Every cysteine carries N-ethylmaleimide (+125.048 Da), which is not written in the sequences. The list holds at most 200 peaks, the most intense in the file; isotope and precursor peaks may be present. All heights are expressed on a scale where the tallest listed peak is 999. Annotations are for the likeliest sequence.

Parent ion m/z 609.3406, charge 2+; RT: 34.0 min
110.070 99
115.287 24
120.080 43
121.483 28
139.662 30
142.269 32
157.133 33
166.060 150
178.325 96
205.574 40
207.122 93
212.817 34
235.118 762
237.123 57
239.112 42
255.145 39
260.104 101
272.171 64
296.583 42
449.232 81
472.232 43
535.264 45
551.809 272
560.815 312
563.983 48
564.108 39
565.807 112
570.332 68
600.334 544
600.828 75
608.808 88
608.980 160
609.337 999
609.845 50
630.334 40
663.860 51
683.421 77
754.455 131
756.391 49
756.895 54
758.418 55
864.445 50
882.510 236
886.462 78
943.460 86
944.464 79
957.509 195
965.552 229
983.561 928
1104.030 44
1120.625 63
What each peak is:
parent^2	609.337
y9	983.561
b2	235.118
parent-H2O^2	600.334
y10^2	560.815
y10-H2O^2	551.809
y8	882.510
y9-H2O	965.552
y7	754.455
immonium H	110.070
a2	207.122
y6	683.421
parent-NH3^2	600.828
y5	570.332
y2	272.171
y10	1120.625
parent^2+i	609.845
b5	535.264
internal HT	239.112
b6-H2O	630.334
y2-NH3	255.145
Shortlist:
1. PHTQALANLPR | 0.99
Elemental formula: C53H88N18O15
Calculated mass: 1216.6677 Da
Precursor mass error: -0.8 ppm
Backbone bonds with an ion: 7 of 10
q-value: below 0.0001
Measured neutral mass: 1216.667 Da
Residues the ladder does not order: A7-L9, P10-R11

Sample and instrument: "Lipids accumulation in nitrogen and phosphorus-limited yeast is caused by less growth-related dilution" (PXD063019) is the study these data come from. Species listed for the study: Yarrowia lipolytica and Rhodotorula toruloides. Sample conditions: strain: IFO0880; material: cells; method: label-free data-dependent acquisition, Orbitrap Fusion Lumos. Cleaved with trypsin. Fragmented using HCD.